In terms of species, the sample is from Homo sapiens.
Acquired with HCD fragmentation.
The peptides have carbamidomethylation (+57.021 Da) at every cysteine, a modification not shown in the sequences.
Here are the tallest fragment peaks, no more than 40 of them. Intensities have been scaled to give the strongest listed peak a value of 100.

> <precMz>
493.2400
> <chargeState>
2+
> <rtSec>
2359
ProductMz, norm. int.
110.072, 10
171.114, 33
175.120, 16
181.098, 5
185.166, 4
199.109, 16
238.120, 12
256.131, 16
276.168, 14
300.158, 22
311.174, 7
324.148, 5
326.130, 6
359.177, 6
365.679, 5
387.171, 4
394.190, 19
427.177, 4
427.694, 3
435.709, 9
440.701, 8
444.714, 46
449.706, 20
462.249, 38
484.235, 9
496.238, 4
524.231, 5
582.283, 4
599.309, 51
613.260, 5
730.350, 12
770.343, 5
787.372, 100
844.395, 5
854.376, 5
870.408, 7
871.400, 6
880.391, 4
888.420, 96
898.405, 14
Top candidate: PTGMHWTR [99%]
Molecular formula: C43H64N14O11S
Monoisotopic mass: 984.4600 Da
Precursor error: +5.6 ppm
Bond coverage: 7 of 7
Protein: Tectonin beta-propeller repeat-containing protein 2 (TECPR2, O15040)
Marked peaks: {"Imm-H": 110.072, "a(2)": 171.114, "y(1)": 175.120, "b(2)-H2O": 181.098, "b(2)": 199.109, "b(3)-H2O": 238.120, "b(3)": 256.131, "y(2)": 276.168, "y(4)^2": 300.158, "internal HW": 324.148, "internal GMH": 326.130, "a(4)": 359.177, "y(5)^2": 365.679, "b(4)": 387.171, "y(6)^2": 394.190, "internal TGMH": 427.177, "y(7)-H2O^2": 435.709, "y(7)^2": 444.714, "y(3)": 462.249, "precursor-H2O^2": 484.235, "a(5)": 496.238, "b(5)": 524.231, "y(4)-NH3": 582.283, "y(4)": 599.309, "y(5)": 730.350, "y(6)-NH3": 770.343, "y(6)": 787.372, "y(7)-H2O": 870.408, "y(7)-NH3": 871.400, "y(7)": 888.420}